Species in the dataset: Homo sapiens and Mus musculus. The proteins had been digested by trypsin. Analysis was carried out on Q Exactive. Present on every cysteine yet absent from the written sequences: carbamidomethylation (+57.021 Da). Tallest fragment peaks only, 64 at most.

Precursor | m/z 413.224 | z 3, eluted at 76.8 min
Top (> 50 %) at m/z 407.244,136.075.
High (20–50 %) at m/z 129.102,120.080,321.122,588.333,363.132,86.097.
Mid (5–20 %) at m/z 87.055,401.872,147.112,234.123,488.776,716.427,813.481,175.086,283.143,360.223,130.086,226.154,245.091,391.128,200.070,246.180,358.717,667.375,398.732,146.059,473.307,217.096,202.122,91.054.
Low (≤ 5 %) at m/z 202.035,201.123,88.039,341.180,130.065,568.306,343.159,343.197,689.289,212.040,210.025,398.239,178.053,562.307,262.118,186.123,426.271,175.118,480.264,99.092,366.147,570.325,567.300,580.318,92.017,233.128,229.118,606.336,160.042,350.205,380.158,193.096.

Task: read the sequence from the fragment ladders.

Precursor m/z 413.224 at 3+ works out to 1236.650 Da neutral mass.

y series, read from the C-terminus, beginning at water plus a proton (19.018):
y1 147.112: +128.094 = K
y2 246.180: +99.068 = V
y3 360.223: +114.043 = N
y4 473.307: +113.084 = L/I
y5 588.333: +115.026 = D
y6 716.427: +128.094 = K
y7 813.481: +97.054 = P
Subtracting the last y ion from MH+: 424.18 = a gap, left open

Combined: [424.18 Da]PKDLNVK. These steps give only the mass of each gap. L stands for leucine or isoleucine, which have the same mass.

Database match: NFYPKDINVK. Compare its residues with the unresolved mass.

The gap of 424.18 is NFY, calculated 424.175.
Calculated mass 1236.650 Da; observed 1236.650 Da.

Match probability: 99%
Ion assignments: y1 (147.112); y2 (246.180); y3 (360.223); y4 (473.307); y5 (588.333); y6 (716.427); y6^2+ (358.717); y7 (813.481); y7^2+ (407.244); y8^2+ (488.776); y9^2+ (562.307); b2 (262.118); y1-H2O (129.102); y1-NH3 (130.086); y3-NH3 (343.197); y5-H2O (570.325); y6-NH3^2+ (350.205); y7-H2O^2+ (398.239); y7-NH3^2+ (398.732); y8-NH3^2+ (480.264); b2-NH3 (245.091); a1 (87.055); a2 (234.123); internal DI-CO (201.123); internal PK (226.154); internal DI (229.118); internal PKD (341.180); internal DIN (343.159); internal PKDIN (568.306); internal PKDINV (667.375); imm. L/I (86.097); imm. D (88.039); imm. F (120.080); imm. Y (136.075)